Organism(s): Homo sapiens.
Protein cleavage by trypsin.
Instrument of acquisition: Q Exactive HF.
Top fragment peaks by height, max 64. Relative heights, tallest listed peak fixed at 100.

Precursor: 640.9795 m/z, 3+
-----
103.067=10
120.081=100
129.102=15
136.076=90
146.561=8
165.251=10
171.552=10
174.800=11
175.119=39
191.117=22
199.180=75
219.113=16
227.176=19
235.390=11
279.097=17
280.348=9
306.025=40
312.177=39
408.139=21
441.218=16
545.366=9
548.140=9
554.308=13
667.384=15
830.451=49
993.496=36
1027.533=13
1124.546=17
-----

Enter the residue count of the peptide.
14 residues.

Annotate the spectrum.
136.076 (imm Y) | 175.119 (y(1)) | 199.180 (a(2)) | 227.176 (b(2)) | 279.097 (int. YD) | 312.177 (y(2)) | 408.139 (int. YDE) | 441.218 (y(3)) | 554.308 (y(4)) | 667.384 (y(5)) | 830.451 (y(6)) | 993.496 (y(7)) | 1124.546 (y(8))

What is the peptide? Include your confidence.
LLYDEYMYYLIEHR (99%)

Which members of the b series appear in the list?
b2.

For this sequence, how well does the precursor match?
Using the theoretical m/z of 640.9782, one obtains an error of +2.0 ppm.

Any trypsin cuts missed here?
None were missed.

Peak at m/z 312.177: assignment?
At m/z 312.177: y(2), corresponding to the last 2 residues (HR), charge 1+.